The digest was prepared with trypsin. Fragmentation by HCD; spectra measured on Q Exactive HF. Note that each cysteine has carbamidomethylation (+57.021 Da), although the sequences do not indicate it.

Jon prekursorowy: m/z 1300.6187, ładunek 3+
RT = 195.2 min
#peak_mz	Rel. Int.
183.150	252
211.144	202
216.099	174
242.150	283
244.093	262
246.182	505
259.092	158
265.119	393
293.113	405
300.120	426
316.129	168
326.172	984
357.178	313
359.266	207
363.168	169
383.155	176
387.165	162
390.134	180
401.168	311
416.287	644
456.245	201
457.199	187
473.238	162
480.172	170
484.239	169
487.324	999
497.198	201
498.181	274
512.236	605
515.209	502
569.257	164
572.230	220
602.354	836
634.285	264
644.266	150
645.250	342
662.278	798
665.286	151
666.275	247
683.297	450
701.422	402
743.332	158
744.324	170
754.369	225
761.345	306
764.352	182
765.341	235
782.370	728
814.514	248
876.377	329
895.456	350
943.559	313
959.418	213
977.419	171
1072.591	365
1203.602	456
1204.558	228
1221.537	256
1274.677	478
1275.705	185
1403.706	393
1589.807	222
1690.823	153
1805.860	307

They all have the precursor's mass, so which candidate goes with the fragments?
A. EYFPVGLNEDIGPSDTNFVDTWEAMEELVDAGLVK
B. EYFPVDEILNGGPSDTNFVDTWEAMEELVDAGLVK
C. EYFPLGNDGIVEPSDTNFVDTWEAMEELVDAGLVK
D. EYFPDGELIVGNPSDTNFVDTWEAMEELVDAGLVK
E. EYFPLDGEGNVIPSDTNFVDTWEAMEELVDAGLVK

E, i.e. EYFPLDGEGNVIPSDTNFVDTWEAMEELVDAGLVK. b and y ions matched in the spectrum: 15 for A, 15 for B, 15 for C, 15 for D and 17 for E.

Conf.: very strong, 98%
Identified fragments:
246.182,y2
359.266,y3
416.287,y4
487.324,y5
602.354,y6
701.422,y7
814.514,y8
943.559,y9
1072.591,y10
1274.677,y12
1403.706,y13
1589.807,y14
1690.823,y15
1805.860,y16
293.113,b2
765.341,b6
1221.537,b11
265.119,a2
242.150,int AGL
244.093,int GEG
300.120,int PSD
326.172,int PLD
357.178,int DAGL
363.168,int TNF
387.165,int WEA
390.134,int MEE
401.168,int PSDT
473.238,int FPLD
512.236,int PLDGE
515.209,int PSDTN
569.257,int PLDGEG
662.278,int PSDTNF